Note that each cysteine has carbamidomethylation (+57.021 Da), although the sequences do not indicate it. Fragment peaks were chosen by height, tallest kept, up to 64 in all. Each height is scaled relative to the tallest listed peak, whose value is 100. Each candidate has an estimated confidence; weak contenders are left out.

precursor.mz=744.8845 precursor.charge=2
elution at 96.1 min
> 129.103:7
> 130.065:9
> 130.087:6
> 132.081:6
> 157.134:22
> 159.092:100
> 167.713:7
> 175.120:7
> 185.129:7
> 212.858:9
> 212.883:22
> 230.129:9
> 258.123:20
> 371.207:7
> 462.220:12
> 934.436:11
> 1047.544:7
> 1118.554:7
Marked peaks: 129.103 = y1-H2O, 130.087 = y1-NH3, 157.134 = a2, 159.092 = imm. W, 185.129 = b2, 230.129 = internal-AW-CO, 258.123 = internal-AW, 371.207 = b3, 462.220 = y4, 934.436 = y8, 1118.554 = y10
Potential peptides:
1) LAWALTELEGEEK 0.90
Molecular formula: C67H105N15O23
Theoretical neutral mass: 1487.7508 Da
Share of listed intensity explained: 76%
Precursor neutral mass: 1487.754 Da

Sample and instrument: The sample was taken from Microbacterium sp. LEw-1055. Proteins were proteolysed with trypsin. What were the spectra measured on? Q Exactive HF.